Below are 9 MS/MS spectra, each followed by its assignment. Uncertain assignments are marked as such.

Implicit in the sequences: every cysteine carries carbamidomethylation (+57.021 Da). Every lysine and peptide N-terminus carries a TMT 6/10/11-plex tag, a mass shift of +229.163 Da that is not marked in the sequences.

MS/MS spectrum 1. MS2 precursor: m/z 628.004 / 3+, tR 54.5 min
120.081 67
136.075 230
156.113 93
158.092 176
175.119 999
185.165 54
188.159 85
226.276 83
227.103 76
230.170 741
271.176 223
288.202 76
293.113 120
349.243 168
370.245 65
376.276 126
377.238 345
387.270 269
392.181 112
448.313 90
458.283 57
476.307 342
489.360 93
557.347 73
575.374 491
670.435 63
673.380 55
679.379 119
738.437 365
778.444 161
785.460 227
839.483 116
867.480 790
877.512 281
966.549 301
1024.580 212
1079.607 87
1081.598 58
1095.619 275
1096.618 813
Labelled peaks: 230.170 (cleaved tag) | 376.276 (y1+) | 489.360 (y2+) | 673.380 (b4+)
Top candidate: IWGSAQGMDSMLK
Chance of being right: 75%
Other possibilities: another sequence or form 25%

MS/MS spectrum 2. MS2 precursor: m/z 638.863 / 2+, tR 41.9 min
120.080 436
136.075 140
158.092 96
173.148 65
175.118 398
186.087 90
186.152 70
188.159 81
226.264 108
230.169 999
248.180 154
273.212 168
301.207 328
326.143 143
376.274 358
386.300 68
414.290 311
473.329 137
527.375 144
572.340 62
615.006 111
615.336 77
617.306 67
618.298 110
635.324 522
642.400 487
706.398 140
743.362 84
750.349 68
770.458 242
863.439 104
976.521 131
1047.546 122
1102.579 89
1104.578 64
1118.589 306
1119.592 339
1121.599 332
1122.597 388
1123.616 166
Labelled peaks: 120.080 (imm F) | 158.092 (y1-NH3+) | 175.118 (y1+) | 186.087 (GQ internal) | 230.169 (cleaved tag) | 273.212 (a1+) | 301.207 (b1+) | 414.290 (b2+) | 527.375 (b3+) | 618.298 (y5-NH3+) | 635.324 (y5+) | 642.400 (b4+) | 750.349 (y6+) | 770.458 (b5+) | 863.439 (y7+) | 976.521 (y8+)
Top candidate: AIIDQFGQR
Chance of being right: 99%
Other possibilities: -
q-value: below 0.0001
Species: Homo sapiens

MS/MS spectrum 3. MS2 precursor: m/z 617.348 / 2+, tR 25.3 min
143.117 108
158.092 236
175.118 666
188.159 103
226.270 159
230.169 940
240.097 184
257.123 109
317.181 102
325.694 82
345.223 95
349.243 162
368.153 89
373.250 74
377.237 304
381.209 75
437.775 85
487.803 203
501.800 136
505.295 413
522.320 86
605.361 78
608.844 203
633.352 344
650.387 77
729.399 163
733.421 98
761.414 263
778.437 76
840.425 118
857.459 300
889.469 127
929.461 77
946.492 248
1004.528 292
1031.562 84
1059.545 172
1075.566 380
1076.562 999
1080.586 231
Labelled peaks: 158.092 (y1-NH3+) | 175.118 (y1+) | 230.169 (cleaved tag) | 257.123 (QQ internal) | 345.223 (y3+) | 349.243 (a1+) | 377.237 (b1+) | 505.295 (b2+) | 605.361 (a3+) | 633.352 (b3+) | 729.399 (y6+) | 733.421 (a4+) | 761.414 (b4+) | 840.425 (y7-NH3+) | 857.459 (y7+) | 889.469 (b5+) | 929.461 (b6-NH3+) | 946.492 (b6+)
Top candidate: FQQQQGLR
Chance of being right: 99%
Other possibilities: -
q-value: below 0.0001
Species: Homo sapiens

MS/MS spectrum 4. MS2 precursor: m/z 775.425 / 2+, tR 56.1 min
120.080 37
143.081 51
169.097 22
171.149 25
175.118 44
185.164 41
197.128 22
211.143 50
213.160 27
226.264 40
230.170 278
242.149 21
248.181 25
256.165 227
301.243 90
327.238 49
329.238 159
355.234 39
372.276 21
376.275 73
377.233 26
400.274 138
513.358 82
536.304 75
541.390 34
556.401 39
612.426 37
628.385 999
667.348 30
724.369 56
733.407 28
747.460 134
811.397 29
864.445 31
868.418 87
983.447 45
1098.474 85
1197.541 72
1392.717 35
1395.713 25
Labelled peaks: 120.080 (imm F) | 175.118 (y1+) | 230.170 (cleaved tag) | 377.233 (b1+) | 733.407 (b4+) | 864.445 (b5+)
Top candidate: FLNEMIAPVMR
Chance of being right: 90%
Other possibilities: -
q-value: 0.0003
Species: Homo sapiens

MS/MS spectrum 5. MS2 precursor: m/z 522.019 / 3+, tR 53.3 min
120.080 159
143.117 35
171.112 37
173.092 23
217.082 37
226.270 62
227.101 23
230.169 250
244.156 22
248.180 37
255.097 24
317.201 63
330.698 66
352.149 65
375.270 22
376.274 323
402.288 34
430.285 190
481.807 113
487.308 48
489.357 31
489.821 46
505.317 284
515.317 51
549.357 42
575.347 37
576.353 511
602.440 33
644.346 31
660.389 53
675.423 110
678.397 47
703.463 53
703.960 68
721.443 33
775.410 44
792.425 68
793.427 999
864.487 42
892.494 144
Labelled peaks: 120.080 (imm F) | 230.169 (cleaved tag) | 376.274 (y1+) | 481.807 (b4++) | 489.357 (y2+) | 602.440 (y3+)
Top candidate: FKLDILK
Chance of being right: 90%
Other possibilities: -
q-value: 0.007
Species: Homo sapiens

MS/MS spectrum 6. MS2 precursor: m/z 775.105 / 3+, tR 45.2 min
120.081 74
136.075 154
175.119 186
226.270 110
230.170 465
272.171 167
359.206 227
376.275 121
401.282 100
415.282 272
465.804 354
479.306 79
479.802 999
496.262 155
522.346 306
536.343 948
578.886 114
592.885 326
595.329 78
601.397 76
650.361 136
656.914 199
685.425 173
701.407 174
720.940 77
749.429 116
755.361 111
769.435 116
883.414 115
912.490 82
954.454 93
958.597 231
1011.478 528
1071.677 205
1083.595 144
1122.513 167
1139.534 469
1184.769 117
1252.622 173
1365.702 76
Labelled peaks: 175.119 (y1+) | 230.170 (cleaved tag) | 272.171 (y2+) | 359.206 (y3+) | 415.282 (b3++) | 479.802 (b4++) | 496.262 (y4+) | 536.343 (b5++) | 592.885 (b6++) | 595.329 (y5+) | 656.914 (b7++) | 685.425 (b8++) | 720.940 (b9++) | 755.361 (y6+) | 883.414 (y7+) | 954.454 (y8+) | 958.597 (b4+) | 1011.478 (y9+) | 1071.677 (b5+) | 1122.513 (y10-NH3+) | 1139.534 (y10+) | 1184.769 (b6+) | 1252.622 (y11+) | 1365.702 (y12+)
Top candidate: KLEELIQGAQCVHSPR
Chance of being right: 99%
Other possibilities: -
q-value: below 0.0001
Species: Homo sapiens

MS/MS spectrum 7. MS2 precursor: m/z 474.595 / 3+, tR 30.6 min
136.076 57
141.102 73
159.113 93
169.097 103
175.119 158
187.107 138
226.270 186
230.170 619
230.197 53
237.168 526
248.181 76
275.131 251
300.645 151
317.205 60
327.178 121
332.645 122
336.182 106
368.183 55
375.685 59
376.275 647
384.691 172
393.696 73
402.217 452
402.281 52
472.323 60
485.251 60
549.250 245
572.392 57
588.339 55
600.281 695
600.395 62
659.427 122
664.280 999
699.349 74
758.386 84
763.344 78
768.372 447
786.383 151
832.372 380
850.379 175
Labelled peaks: 159.113 (VS-CO internal) | 169.097 (VS-H2O internal) | 187.107 (VS internal) | 230.170 (cleaved tag) | 237.168 (y2++) | 376.275 (y1+) | 402.217 (b2+) | 485.251 (b3-CH4SO+) | 549.250 (b3+) | 572.392 (y3+) | 600.281 (b4-CH4SO+) | 659.427 (y4+) | 664.280 (b4+) | 699.349 (b5-CH4SO+) | 763.344 (b5+) | 786.383 (b6-CH4SO+) | 832.372 (b6-H2O+) | 850.379 (b6+)
Top candidate: GDM(+15.99)DVSVPK
Chance of being right: 99%
Other possibilities: -
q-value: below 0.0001
Species: Homo sapiens

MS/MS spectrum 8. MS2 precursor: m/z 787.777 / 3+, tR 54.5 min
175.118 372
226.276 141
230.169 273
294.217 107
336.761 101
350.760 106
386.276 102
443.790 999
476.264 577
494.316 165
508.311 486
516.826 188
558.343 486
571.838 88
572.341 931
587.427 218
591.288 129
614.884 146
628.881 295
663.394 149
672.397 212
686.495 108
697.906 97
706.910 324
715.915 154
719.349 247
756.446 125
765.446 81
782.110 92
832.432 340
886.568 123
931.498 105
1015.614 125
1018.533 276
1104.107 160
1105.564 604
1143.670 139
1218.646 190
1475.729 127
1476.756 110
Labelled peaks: 175.118 (y1+) | 230.169 (cleaved tag) | 294.217 (b1++) | 350.760 (b2++) | 386.276 (b3++) | 443.790 (b4++) | 476.264 (y4+) | 508.311 (b5++) | 572.341 (b6++) | 587.427 (b1+) | 591.288 (y5+) | 628.881 (b7++) | 663.394 (b8-H2O++) | 672.397 (b8++) | 706.910 (b9-H2O++) | 715.915 (b9++) | 719.349 (y6+) | 756.446 (b10-H2O++) | 765.446 (b10++) | 832.432 (y7+) | 886.568 (b4+) | 931.498 (y8+) | 1015.614 (b5+) | 1018.533 (y9+) | 1105.564 (y10+) | 1143.670 (b6+) | 1218.646 (y11+)
Top candidate: KLADEQLSSVIQDMAVR
Chance of being right: 99%
Other possibilities: -
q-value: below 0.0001
Species: Homo sapiens

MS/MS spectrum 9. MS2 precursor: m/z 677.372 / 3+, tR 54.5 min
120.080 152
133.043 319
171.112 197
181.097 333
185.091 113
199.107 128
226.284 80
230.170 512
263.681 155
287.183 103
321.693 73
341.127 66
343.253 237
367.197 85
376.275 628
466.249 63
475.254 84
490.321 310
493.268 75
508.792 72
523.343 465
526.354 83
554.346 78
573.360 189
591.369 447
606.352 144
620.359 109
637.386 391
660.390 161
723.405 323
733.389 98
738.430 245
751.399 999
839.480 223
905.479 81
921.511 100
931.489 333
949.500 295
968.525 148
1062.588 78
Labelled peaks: 120.080 (imm F) | 133.043 (imm C(cam)) | 171.112 (PT-CO internal) | 181.097 (PT-H2O internal) | 199.107 (PT internal) | 230.170 (cleaved tag) | 343.253 (b1+) | 376.275 (y1+) | 490.321 (b2+) | 523.343 (y2+) | 573.360 (b3-H2O+) | 591.369 (b3+) | 620.359 (y3-NH3+) | 637.386 (y3+) | 723.405 (a4+) | 733.389 (b4-H2O+) | 738.430 (y4+) | 751.399 (b4+) | 839.480 (y5+) | 931.489 (b6-H2O+) | 949.500 (b6+) | 968.525 (y6+) | 1062.588 (b7+)
Top candidate: LFTCPTLETTNFK
Chance of being right: 99%
Other possibilities: -
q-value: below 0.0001
Species: Homo sapiens

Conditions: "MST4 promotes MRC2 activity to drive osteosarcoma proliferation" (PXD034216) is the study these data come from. The biological source of the sample is Homo sapiens. Cell pellets lysed in SDT buffer, FASP trypsin digestion, TMT 6-plex labelling, high-pH reverse-phase fractionation, nanoLC C18 separation, Orbitrap data-dependent top10 HCD acquisition in positive mode. Recorded for this sample: strain: SaOS-2; material: osteosarcoma cells; tmt mix: MST4 overexpression and empty vector control, three replicates each. Digestion: trypsin. Fragmentation: HCD; instrument: Orbitrap Fusion.